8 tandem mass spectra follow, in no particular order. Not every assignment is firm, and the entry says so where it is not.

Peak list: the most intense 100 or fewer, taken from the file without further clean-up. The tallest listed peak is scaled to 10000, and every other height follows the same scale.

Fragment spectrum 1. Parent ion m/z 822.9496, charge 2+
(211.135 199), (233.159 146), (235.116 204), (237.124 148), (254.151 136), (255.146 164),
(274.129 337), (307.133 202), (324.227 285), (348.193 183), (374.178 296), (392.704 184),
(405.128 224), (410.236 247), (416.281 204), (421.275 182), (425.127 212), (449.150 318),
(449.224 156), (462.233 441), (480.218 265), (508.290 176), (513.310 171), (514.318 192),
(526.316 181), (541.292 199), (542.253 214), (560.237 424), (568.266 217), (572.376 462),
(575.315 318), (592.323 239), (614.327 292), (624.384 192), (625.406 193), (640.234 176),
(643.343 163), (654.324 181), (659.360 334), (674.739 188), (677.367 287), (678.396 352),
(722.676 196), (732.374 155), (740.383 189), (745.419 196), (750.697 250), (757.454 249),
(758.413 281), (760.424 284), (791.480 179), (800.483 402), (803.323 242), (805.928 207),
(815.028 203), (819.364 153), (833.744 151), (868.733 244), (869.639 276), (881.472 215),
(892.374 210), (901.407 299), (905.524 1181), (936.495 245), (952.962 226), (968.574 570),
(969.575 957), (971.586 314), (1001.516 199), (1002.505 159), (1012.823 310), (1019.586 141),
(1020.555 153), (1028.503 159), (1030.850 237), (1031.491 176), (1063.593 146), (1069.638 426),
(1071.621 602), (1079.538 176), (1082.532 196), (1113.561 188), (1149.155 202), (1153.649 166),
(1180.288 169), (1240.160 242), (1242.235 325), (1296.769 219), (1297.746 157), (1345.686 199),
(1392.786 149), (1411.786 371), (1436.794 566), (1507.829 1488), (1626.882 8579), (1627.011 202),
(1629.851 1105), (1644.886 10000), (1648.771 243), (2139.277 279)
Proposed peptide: HPSSAFLNLIGFVSR, probability 65%
Labelled peaks:
- b2+, 235.116
- b5+, 480.218
- y4+, 508.290
- y6+, 678.396
- y14-H2O++, 745.419
- y7+, 791.480
- y8+, 905.524
- y14+, 1507.829
- parent+, 1644.886

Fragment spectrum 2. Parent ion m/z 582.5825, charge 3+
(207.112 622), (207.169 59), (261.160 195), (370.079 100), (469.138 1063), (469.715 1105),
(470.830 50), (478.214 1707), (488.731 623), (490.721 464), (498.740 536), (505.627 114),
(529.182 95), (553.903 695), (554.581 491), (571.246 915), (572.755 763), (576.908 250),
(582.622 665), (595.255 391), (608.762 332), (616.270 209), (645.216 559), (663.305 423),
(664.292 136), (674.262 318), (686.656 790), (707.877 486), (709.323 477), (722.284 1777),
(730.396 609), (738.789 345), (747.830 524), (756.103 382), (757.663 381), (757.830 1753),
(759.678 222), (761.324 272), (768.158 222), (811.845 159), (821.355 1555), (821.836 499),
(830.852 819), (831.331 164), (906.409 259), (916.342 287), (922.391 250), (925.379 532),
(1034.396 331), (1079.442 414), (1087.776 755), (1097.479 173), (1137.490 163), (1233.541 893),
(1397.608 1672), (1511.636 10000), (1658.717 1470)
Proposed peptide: SFDYHQFVDETN[Deamidated]DK, probability 70%
Labelled peaks:
- a2+, 207.112
- y4+, 478.214
- parent-NH3+++, 576.908
- y10-NH3++, 608.762
- y6+, 722.284
- y7+, 821.355
- b7+, 925.379
- y9-NH3+, 1079.442
- y10+, 1233.541
- y12+, 1511.636
- y13+, 1658.717

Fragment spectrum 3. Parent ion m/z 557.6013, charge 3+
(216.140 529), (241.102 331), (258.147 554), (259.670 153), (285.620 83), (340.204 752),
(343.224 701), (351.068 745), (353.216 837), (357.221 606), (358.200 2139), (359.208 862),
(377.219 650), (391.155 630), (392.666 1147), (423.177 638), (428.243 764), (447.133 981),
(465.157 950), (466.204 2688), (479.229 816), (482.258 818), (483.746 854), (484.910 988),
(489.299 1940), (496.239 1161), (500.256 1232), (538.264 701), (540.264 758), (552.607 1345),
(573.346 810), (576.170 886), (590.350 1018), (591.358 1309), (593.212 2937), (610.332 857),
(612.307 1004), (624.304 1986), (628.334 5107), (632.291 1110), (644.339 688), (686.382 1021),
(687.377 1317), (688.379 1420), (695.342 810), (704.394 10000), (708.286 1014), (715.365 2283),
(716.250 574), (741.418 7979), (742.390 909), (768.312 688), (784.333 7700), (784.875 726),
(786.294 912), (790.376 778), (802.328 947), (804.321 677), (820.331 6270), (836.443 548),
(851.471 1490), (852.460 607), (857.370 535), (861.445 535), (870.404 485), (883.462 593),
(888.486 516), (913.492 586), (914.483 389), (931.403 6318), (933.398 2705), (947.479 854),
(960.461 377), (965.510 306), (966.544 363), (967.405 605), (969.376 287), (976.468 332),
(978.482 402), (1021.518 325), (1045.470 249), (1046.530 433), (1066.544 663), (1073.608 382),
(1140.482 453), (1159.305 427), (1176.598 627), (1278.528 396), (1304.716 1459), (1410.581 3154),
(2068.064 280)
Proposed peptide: C[Cysteinyl]QLEINFNTLQTK, probability 85%
Monoisotopic mass: 1669.7804 Da
Precursor mass error: +1.0 ppm
Matched intensity: 26%
Bonds covered: 6 of 12
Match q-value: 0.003
Labelled peaks:
- b3-NH3+, 447.133
- y4+, 489.299
- b4-NH3+, 576.170
- y5+, 590.350
- b4+, 593.212
- y6-H2O+, 686.382
- y6-NH3+, 687.377
- y6+, 704.394
- b6-H2O+, 802.328
- b6+, 820.331
- y7+, 851.471
- y8-H2O+, 947.479
- y8+, 965.510
- b7+, 967.405
- b10-NH3+, 1278.528

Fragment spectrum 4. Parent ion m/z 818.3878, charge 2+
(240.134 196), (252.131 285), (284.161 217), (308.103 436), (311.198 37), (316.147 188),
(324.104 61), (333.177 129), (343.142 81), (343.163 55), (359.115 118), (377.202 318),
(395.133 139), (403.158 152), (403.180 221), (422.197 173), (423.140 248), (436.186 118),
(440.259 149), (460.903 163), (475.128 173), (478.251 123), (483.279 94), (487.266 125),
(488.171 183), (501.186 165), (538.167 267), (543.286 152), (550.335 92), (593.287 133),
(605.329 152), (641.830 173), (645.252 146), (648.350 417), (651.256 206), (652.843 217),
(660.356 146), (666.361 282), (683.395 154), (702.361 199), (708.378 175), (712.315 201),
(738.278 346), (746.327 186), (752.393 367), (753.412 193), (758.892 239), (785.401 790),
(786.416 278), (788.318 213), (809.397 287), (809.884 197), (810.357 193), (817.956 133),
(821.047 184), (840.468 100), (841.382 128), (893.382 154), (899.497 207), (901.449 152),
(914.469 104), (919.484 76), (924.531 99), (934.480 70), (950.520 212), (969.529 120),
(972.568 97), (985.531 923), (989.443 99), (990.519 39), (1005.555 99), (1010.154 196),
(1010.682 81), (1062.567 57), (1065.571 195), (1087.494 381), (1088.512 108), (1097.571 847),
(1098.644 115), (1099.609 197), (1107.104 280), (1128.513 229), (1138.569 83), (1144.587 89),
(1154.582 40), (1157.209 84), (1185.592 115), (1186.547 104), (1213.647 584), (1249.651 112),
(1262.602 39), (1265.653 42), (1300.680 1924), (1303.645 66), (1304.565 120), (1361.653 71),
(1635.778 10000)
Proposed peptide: C[Cysteinyl]ISDLSLHVATTEK, probability 85%
Monoisotopic mass: 1634.7644 Da
Precursor mass error: -2.0 ppm
Matched intensity: 58%
Bonds covered: 10 of 13
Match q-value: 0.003
Protein's organism: Homo sapiens
Labelled peaks:
- y3+, 377.202
- SDLS internal, 403.180
- b3+, 423.140
- y4+, 478.251
- b4+, 538.167
- y12-H2O++, 641.830
- y6+, 648.350
- b5+, 651.256
- b6+, 738.278
- y7+, 785.401
- parent-H2O++, 809.397
- parent-NH3++, 809.884
- y9+, 985.531
- b9+, 1087.494
- y11+, 1213.647
- y12+, 1300.680
- parent+, 1635.778

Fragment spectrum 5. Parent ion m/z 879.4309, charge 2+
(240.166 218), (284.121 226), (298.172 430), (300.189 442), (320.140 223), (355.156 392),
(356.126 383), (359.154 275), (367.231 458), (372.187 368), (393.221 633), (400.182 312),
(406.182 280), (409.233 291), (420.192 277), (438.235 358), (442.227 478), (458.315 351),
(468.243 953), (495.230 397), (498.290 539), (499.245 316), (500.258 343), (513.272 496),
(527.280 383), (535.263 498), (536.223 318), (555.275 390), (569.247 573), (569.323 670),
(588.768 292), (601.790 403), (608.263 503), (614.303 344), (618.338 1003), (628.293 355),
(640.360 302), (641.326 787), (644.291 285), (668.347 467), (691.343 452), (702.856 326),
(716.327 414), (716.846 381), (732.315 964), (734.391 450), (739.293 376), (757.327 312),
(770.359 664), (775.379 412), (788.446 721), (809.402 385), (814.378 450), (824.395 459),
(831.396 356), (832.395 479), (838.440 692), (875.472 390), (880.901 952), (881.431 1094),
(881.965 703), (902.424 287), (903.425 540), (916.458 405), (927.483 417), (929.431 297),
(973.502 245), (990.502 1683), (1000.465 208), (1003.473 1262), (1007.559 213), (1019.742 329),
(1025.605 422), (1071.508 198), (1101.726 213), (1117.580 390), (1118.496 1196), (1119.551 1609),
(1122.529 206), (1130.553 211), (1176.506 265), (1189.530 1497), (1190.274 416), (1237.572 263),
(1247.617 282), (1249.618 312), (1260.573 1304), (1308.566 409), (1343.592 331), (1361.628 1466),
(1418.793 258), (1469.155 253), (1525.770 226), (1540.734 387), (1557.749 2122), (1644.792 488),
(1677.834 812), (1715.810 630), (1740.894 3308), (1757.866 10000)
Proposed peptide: LSSVT[Dehydrated]AVDTAVYYC[Carbamidomethyl]AR, probability 55% or LSS[Dehydrated]VTAVDTAVYYC[Carbamidomethyl]AR, probability 25%
Labelled peaks (top candidate):
- y3+, 406.182
- y4+, 569.247
- b7+, 640.360
- y5+, 732.315
- y14-H2O++, 770.359
- y15-NH3++, 814.378
- y6+, 831.396
- b9-H2O+, 838.440
- y7+, 902.424
- b10+, 927.483
- y8+, 1003.473
- y9+, 1118.496
- y14-NH3+, 1540.734
- y14+, 1557.749
- y15+, 1644.792
- parent+, 1757.866

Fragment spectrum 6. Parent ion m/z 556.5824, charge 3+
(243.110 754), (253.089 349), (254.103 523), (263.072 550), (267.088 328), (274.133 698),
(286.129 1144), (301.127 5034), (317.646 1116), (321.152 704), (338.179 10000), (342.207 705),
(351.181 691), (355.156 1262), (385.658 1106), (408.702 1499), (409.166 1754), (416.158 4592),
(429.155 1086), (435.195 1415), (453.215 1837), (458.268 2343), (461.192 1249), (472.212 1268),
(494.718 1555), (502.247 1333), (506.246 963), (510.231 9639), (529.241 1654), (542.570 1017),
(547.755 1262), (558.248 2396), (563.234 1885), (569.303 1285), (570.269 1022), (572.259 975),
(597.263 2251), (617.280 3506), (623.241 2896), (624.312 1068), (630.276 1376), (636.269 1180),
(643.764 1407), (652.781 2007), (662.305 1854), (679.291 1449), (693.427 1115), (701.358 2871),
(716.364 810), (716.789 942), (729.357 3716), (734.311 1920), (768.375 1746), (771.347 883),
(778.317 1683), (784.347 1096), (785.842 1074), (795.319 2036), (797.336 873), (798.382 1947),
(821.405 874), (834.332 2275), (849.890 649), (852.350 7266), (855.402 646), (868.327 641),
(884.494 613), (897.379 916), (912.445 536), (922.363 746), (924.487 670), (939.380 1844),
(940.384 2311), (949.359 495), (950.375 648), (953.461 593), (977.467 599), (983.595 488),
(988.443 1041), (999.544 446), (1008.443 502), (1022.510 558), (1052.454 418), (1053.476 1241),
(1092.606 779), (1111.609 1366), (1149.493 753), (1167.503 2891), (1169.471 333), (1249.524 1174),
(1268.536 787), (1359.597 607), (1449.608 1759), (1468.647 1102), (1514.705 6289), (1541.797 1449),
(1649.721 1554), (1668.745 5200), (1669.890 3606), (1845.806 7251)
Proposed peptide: SLYHDISGDT[Dehydrated]SGDYR, probability 85% or SLYHDISGD[Dehydrated]TSGDYR, probability 5%
Monoisotopic mass: 1666.7223 Da
Precursor mass error: +1.8 ppm
Matched intensity: 42%
Bonds covered: 12 of 14
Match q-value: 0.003
Protein's organism: Homo sapiens
Labelled peaks (top candidate):
- y2-NH3+, 321.152
- y2+, 338.179
- b7++, 408.702
- YHD internal, 416.158
- y3-H2O+, 435.195
- y3+, 453.215
- y9-H2O++, 461.192
- b9++, 494.718
- y4+, 510.231
- LYHD internal, 529.241
- y5+, 597.263
- y12-H2O++, 643.764
- y12++, 652.781
- a6+, 701.358
- b6+, 729.357
- y13++, 734.311
- y7+, 795.319
- b7-H2O+, 798.382
- y8-H2O+, 834.332
- y8+, 852.350
- b8-H2O+, 855.402
- y9-NH3+, 922.363
- y9+, 939.380
- b9+, 988.443
- y10+, 1052.454
- b10-H2O+, 1053.476
- y11-H2O+, 1149.493
- y11+, 1167.503
- y13-H2O+, 1449.608

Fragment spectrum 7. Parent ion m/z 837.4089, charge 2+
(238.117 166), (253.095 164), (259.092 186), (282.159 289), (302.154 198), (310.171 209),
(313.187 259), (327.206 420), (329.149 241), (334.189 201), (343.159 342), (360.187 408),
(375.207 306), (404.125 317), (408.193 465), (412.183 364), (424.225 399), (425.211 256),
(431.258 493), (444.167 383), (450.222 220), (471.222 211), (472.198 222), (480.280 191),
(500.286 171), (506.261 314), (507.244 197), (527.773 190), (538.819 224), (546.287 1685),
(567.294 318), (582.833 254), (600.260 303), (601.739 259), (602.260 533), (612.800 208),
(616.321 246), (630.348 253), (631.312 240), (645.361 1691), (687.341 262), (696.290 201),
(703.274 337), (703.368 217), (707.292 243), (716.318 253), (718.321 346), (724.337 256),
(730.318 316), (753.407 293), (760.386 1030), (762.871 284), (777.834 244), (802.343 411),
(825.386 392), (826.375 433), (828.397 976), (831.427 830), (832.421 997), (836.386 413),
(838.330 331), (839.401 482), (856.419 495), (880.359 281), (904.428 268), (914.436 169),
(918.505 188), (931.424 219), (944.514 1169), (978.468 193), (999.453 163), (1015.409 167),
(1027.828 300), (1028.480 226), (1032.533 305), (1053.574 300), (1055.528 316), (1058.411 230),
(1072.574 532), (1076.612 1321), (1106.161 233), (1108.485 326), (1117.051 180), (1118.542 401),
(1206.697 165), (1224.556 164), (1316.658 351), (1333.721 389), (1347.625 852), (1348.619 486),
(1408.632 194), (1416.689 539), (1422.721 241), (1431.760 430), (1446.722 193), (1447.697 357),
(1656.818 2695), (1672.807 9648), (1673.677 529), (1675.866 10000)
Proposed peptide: QVVDC[Carbamidomethyl]QLADVN[Deamidated]NIGK, probability 90% or QVVDC[Carbamidomethyl]QLADVNN[Deamidated]IGK, probability 5%
Monoisotopic mass: 1672.8090 Da
Precursor mass error: -3.5 ppm
Matched intensity: 24%
Bonds covered: 9 of 14
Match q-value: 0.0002
Protein's organism: Homo sapiens
Labelled peaks (top candidate):
- b3-NH3+, 310.171
- QLA internal, 313.187
- b3+, 327.206
- VN[Deamidated]N internal, 329.149
- DC[Carbamidomethyl]Q internal, 404.125
- b4-H2O+, 424.225
- b4-NH3+, 425.211
- y4+, 431.258
- y10-H2O++, 527.773
- y5+, 546.287
- b5+, 602.260
- y6+, 645.361
- b6+, 730.318
- y7+, 760.386
- b7-H2O+, 825.386
- b7-NH3+, 826.375
- parent-H2O++, 828.397
- y8+, 831.427
- b8+, 914.436
- y9+, 944.514
- y10-NH3+, 1055.528
- y10+, 1072.574
- y12+, 1347.625
- y12+ isotope, 1348.619
- y13+, 1446.722

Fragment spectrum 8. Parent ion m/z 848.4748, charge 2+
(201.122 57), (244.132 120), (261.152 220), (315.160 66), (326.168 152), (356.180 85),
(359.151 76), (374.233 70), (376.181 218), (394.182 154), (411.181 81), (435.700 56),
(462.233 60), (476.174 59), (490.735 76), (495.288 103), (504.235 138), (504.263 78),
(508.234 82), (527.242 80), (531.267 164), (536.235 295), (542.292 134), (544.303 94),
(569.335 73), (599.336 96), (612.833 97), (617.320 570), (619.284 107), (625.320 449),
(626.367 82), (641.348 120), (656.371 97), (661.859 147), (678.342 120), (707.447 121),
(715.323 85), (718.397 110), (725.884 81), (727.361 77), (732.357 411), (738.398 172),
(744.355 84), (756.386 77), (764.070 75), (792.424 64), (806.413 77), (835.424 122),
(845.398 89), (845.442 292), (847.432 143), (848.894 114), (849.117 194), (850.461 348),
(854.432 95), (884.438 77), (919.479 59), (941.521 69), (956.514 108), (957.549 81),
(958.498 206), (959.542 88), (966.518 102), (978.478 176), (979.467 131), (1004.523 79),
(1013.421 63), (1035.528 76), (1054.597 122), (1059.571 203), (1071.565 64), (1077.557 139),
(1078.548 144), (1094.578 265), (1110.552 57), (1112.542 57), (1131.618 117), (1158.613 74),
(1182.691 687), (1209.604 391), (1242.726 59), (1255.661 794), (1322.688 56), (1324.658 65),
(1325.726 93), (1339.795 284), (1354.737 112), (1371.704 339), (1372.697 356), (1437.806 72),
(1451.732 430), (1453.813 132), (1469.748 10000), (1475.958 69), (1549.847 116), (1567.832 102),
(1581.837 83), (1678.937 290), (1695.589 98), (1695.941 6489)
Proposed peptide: not identified

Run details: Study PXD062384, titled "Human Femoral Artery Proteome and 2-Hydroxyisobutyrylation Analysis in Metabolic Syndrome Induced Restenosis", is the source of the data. Source organism: Homo sapiens. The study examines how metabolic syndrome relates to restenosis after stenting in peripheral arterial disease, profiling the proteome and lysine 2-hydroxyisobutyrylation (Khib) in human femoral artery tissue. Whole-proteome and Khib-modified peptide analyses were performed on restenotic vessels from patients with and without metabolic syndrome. The proteins were cleaved with trypsin. Measured on timsTOF Pro. Charge deconvolution was applied to those fragments whose charge was readable.